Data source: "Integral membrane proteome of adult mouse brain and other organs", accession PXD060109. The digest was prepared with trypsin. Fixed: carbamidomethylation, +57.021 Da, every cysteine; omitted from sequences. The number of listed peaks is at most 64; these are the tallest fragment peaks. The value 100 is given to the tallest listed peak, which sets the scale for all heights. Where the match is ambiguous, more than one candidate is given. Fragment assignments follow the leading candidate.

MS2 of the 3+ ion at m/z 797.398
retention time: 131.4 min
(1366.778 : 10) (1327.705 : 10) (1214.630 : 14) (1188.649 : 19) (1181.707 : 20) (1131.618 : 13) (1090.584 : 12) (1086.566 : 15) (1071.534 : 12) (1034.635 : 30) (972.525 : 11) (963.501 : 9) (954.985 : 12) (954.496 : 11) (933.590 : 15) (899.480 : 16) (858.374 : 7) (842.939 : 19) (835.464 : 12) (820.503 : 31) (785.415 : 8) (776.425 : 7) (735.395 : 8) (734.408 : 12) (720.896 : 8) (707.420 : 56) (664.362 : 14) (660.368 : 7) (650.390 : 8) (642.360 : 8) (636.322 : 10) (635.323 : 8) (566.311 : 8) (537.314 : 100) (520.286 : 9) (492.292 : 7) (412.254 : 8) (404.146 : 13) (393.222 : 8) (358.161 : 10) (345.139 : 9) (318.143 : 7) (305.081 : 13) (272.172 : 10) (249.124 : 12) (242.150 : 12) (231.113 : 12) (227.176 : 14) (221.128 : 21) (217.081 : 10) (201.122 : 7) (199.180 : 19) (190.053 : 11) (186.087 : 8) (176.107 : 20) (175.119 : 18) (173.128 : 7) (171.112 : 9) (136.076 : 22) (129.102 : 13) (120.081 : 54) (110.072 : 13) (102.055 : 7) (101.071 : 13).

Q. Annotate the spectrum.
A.
175.119 → y1
393.222 → y3
492.292 → y4
734.408 → y6
835.464 → y7
972.525 → y8
1086.566 → y9
1214.630 → y10
1327.705 → y11
664.362 → y11²⁺
720.896 → y12²⁺
785.415 → y13²⁺
842.939 → y14²⁺
899.480 → y15²⁺
963.501 → y16²⁺
1071.534 → y18²⁺
249.124 → b2
776.425 → y13-H2O²⁺
954.496 → y16-H2O²⁺
954.985 → y16-NH3²⁺
231.113 → b2-H2O
318.143 → b3-H2O
221.128 → a2
345.139 → internal-SEQ
358.161 → internal-IDE
101.071 → Q immonium
102.055 → E immonium
110.072 → H immonium
120.081 → F immonium

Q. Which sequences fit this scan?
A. {"FTSEQIDEILQNHTEIVFAR": 0.90}